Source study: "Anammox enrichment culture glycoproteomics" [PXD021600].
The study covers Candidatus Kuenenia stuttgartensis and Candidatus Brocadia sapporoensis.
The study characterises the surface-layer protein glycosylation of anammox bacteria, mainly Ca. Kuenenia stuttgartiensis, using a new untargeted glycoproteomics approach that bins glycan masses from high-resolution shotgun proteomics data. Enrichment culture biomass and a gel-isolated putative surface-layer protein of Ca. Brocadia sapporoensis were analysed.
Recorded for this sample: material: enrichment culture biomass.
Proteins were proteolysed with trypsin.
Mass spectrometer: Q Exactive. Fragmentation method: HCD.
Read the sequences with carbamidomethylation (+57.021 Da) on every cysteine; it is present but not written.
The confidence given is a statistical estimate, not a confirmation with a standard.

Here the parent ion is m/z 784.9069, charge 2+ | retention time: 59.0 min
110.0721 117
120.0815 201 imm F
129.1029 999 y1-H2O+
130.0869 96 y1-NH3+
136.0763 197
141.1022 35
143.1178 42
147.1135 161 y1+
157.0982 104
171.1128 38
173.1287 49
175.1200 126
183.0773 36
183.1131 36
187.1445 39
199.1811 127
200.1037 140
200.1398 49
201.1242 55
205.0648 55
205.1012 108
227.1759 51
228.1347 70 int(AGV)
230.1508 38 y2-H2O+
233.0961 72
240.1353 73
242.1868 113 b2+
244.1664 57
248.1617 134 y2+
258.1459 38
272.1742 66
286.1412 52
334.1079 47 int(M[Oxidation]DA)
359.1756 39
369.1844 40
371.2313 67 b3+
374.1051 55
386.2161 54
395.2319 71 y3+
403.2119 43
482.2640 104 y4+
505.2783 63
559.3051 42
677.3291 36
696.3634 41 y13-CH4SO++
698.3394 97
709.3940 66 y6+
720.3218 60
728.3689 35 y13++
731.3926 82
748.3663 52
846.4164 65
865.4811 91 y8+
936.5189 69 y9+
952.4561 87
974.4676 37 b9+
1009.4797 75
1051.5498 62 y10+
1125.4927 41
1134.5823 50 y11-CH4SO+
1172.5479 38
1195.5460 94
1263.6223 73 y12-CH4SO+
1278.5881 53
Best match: LKEM[Oxidation]DAGVNLSFTK
Assignment confidence: 99%
Modified residues: oxidation on M4
Precursor mass error: +4.9 ppm
Backbone bonds with an ion: 12 of 13
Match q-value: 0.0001
Protein's organism: Kuenenia stuttgartiensis
Measured neutral mass: 1567.799 Da